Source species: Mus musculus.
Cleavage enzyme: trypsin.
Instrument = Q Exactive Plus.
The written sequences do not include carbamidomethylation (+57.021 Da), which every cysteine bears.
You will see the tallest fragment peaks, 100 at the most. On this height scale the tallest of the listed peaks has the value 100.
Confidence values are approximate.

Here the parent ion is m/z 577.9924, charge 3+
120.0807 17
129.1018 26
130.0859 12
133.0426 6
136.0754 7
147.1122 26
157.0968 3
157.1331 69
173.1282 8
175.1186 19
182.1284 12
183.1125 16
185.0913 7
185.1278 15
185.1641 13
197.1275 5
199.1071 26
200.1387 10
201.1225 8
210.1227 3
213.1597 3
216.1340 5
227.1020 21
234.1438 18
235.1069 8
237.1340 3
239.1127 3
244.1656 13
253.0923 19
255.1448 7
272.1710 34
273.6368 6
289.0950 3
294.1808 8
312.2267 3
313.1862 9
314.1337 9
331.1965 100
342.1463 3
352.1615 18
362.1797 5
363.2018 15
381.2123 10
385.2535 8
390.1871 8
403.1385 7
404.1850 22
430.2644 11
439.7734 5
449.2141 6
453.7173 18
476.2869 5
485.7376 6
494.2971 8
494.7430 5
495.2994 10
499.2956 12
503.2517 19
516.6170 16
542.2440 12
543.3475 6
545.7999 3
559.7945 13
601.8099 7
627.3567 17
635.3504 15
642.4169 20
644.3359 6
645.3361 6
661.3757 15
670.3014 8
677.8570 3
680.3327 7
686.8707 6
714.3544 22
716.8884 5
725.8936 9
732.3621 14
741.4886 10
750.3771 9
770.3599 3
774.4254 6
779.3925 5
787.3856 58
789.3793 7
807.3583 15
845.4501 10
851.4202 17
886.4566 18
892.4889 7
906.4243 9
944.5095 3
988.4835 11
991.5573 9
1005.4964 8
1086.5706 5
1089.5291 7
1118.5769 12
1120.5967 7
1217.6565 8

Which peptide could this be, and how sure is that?
- AIPESLDQHVVLVPSK - 0.99

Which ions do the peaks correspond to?
m/z 129.1018: y_1-H2O
m/z 130.0859: y_1-NH3
m/z 147.1122: y_1
m/z 157.0968: y_3-H2O++
m/z 157.1331: a_2
m/z 185.1278: b_2
m/z 216.1340: y_2-H2O
m/z 234.1438: y_2
m/z 312.2267: internal-VVL
m/z 313.1862: y_3-H2O
m/z 314.1337: internal-PES
m/z 331.1965: y_3
m/z 430.2644: y_4
m/z 439.7734: y_8++
m/z 516.6170: y_14+++
m/z 542.2440: internal-PESLD
m/z 543.3475: y_5
m/z 642.4169: y_6
m/z 661.3757: y_12++
m/z 670.3014: internal-PESLDQ
m/z 716.8884: y_13-H2O++
m/z 725.8936: y_13++
m/z 741.4886: y_7
m/z 774.4254: y_14++